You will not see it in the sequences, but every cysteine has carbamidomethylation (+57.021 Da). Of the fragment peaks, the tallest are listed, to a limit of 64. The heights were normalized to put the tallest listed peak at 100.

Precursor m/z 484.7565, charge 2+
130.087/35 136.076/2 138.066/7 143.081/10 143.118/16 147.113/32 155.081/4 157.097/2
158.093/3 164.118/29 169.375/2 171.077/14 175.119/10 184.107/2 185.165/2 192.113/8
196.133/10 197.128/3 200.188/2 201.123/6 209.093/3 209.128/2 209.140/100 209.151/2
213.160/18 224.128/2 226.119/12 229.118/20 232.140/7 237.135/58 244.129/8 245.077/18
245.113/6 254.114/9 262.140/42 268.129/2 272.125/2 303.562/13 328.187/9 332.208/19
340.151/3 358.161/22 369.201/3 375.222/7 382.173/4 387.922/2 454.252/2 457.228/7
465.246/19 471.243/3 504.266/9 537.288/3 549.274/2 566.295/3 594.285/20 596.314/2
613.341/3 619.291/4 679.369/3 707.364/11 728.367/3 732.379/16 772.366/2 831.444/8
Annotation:
  147.113 y1+
  262.140 y2+
  375.222 y3+
  504.266 y4+
  619.291 y5+
  732.379 y6+
  831.444 y7+
  237.135 b2+
  465.246 b4+
  594.285 b5+
  707.364 b6+
  130.087 y1-NH3+
  244.129 y2-H2O+
  245.113 y2-NH3+
  332.208 b3-H2O+
  209.140 a2+
  566.295 a5+
  185.165 int(VL-CO)
  201.123 int(LN[+0.9840]-CO)
  213.160 int(VL)
  229.118 int(LN[+0.9840])
  245.077 int(N[+0.9840]Q[+0.9840])
  328.187 int(VLN[+0.9840])
  358.161 int(LN[+0.9840]Q[+0.9840])
  457.228 int(VLN[+0.9840]Q[+0.9840])
  471.243 int(LN[+0.9840]Q[+0.9840]I)
Peptide: HVLN[+0.9840]Q[+0.9840]IDK
ID confidence: confident
Alternative assignments: none found
Mods: deamidation on N4 and deamidation on Q5
Molecular formula: C42H69N11O15
Monoisotopic mass: 967.4975 Da
Precursor error: +1.0 ppm
Intensity explained: 71%
Bonds covered: 7 of 7
Protein's organism: Equus caballus
Precursor neutral mass: 967.498 Da
Stretches of unproven order: none

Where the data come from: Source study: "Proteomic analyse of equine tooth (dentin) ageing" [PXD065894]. The biological source of the sample is Equus caballus. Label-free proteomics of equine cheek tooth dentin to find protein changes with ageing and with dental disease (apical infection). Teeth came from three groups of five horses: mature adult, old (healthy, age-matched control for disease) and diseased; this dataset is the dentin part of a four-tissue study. Sample conditions: material: dentin. The sample was digested using trypsin. The mass spectrometer used for acquisition was Q Exactive HF.